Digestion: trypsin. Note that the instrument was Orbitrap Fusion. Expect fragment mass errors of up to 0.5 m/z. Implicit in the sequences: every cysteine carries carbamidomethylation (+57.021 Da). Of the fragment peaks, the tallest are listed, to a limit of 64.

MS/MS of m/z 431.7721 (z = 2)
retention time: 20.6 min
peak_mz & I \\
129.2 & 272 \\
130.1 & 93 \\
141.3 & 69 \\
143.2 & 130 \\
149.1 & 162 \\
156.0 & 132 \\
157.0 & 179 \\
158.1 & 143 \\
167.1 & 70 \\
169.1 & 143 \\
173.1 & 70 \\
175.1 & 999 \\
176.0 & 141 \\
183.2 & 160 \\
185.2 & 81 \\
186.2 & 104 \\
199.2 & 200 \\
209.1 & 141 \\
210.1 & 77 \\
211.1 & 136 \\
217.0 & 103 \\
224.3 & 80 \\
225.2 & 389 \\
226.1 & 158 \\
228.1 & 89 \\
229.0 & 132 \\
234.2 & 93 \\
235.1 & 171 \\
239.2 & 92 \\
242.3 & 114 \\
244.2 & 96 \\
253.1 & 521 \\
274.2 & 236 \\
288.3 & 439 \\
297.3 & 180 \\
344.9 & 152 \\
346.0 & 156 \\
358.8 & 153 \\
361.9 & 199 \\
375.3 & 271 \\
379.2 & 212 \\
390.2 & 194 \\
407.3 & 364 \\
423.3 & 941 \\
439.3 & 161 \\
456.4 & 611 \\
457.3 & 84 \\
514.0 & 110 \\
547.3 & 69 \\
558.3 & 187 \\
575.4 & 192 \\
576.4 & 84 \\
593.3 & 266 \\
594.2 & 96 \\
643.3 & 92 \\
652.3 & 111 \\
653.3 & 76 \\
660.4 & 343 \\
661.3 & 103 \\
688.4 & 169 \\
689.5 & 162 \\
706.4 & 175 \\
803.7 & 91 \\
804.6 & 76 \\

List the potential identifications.
RLHPALR
ID confidence: 0.99

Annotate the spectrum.
129.2  a1
175.1  y1
242.3  a2
253.1  b2-NH3 or b4++
288.3  y2
297.3  y5++
379.2  a3
390.2  b3-NH3
407.3  b3
439.3  y4-NH3
456.4  y4
457.3  y4 isotope
547.3  a5
558.3  b5-NH3
575.4  b5
576.4  b5 isotope
593.3  y5
594.2  y5 isotope
688.4  b6
706.4  y6